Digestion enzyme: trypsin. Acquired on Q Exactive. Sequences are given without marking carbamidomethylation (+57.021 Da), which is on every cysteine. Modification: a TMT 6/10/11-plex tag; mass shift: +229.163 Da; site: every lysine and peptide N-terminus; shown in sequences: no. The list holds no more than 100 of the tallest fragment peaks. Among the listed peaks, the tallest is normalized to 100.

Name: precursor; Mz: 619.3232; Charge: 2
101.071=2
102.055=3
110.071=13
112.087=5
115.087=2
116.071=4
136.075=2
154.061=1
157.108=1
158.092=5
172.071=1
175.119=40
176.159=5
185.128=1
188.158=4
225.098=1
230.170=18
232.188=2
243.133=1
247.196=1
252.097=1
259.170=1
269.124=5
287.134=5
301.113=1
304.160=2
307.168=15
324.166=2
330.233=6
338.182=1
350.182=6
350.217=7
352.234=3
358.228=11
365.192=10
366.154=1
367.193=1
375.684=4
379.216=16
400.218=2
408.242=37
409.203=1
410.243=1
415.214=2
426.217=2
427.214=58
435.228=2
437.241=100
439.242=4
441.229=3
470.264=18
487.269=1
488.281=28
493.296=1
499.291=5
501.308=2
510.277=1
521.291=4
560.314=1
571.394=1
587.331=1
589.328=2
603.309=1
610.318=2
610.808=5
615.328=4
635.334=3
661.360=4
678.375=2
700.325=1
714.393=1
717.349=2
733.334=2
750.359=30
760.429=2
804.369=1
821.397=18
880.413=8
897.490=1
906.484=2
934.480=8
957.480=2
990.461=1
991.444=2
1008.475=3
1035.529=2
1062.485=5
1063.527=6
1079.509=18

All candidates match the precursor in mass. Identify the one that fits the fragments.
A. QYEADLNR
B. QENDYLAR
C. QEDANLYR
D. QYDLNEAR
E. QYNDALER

E

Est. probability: 0.99
Interpreted peaks:
m/z 101.071: immonium Q
m/z 102.055: immonium E
m/z 112.087: immonium R-NH3
m/z 136.075: immonium Y
m/z 157.108: y1-H2O
m/z 158.092: y1-NH3
m/z 175.119: y1
m/z 230.170: whole tag
m/z 287.134: y2-NH3
m/z 301.113: internal-NDA
m/z 304.160: y2
m/z 330.233: a1
m/z 358.228: b1
m/z 400.218: y3-NH3
m/z 488.281: y4
m/z 493.296: a2
m/z 521.291: b2
m/z 603.309: y5
m/z 610.318: parent-H2O++
m/z 610.808: parent-NH3++
m/z 635.334: b3
m/z 700.325: y6-NH3
m/z 717.349: y6
m/z 733.334: b4-NH3
m/z 750.359: b4
m/z 804.369: b5-NH3
m/z 821.397: b5
m/z 880.413: y7
m/z 906.484: a6
m/z 934.480: b6
m/z 1035.529: a7
m/z 1063.527: b7